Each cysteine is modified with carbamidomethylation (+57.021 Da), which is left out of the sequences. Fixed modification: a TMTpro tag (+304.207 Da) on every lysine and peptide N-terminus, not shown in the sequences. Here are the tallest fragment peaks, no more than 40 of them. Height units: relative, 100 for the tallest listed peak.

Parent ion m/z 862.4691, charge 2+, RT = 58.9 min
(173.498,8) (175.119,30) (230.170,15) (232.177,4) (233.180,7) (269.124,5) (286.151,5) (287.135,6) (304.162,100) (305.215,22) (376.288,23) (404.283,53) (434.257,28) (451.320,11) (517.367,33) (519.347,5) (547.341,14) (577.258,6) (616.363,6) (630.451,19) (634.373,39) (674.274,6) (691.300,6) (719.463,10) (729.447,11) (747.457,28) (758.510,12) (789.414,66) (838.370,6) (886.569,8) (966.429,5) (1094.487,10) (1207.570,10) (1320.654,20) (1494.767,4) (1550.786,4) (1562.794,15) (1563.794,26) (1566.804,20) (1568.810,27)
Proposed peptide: VLLQQFNTGDER
Chance of being right: 0.99
Mods: only the fixed ones | Backbone bonds with an ion: 9 of 11 | Order taken from the database: T8-D10
Peaks accounted for: 175.119: y_1, 304.162: y_2, 577.258: y_5, 691.300: y_6, 838.370: y_7, 966.429: y_8, 1094.487: y_9, 1207.570: y_10, 1320.654: y_11, 404.283: b_1, 517.367: b_2, 630.451: b_3, 758.510: b_4, 886.569: b_5, 286.151: y_2-H2O, 287.135: y_2-NH3, 674.274: y_6-NH3, 376.288: a_1, 305.215: whole tag

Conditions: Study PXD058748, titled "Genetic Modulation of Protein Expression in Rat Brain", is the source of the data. The sample is from Rattus norvegicus. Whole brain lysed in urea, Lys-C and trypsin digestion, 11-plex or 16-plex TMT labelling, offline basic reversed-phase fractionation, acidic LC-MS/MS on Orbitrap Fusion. Recorded for this sample: material: whole brain. Protein cleavage by trypsin. Acquisition details: instrument Orbitrap Fusion, fragmentation HCD.